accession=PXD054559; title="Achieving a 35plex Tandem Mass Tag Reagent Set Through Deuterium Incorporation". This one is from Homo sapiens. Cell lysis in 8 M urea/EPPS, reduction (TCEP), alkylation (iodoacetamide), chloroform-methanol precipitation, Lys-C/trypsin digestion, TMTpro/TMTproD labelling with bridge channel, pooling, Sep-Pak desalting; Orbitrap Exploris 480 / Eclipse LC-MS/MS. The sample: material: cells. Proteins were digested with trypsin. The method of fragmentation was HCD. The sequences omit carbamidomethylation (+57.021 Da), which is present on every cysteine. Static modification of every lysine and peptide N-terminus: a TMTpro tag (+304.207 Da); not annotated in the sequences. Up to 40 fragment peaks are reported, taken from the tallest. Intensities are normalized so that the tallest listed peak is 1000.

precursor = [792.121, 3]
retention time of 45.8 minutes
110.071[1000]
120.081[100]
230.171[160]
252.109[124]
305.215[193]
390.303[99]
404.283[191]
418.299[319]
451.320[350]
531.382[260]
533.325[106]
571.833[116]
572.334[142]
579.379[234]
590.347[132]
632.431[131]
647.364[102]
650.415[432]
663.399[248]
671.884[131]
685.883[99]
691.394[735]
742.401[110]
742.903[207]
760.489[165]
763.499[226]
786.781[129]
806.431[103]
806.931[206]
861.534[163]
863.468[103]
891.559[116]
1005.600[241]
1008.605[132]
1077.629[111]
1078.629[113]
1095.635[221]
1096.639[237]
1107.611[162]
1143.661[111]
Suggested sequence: LITQTFSHHNQLAQK
Confidence: 99%
Other possibilities: none
Modified residues: only the fixed ones; Calculated mass: 2373.3414 Da; Explained intensity: 66%; Backbone bonds with an ion: 14 of 14; Source protein: Nuclear migration protein nudC (NUDC, Q9Y266); Location: 54-68; Measured neutral mass: 2373.341 Da
Interpreted peaks:
- 110.07: imm(H)
- 650.42: y3
- 451.32: y1
- 418.30: b1
- 531.38: b2
- 1005.60: y6
- 1096.64: b7 isotope
- 579.38: y2
- 763.50: y4
- 1095.64: b7
- 305.22: intact tag
- 760.49: b4
- 861.53: b5
- 572.33: y7^2+ isotope
- 1008.61: b6
- 632.43: b3
- 252.11: int HN
- 571.83: y7^2+
- 891.56: y5
- 1078.63: b7-H2O isotope
- 1077.63: b7-H2O
- 742.40: b10^2+
- 806.43: b11^2+
- 120.08: imm(F)
- 390.30: a1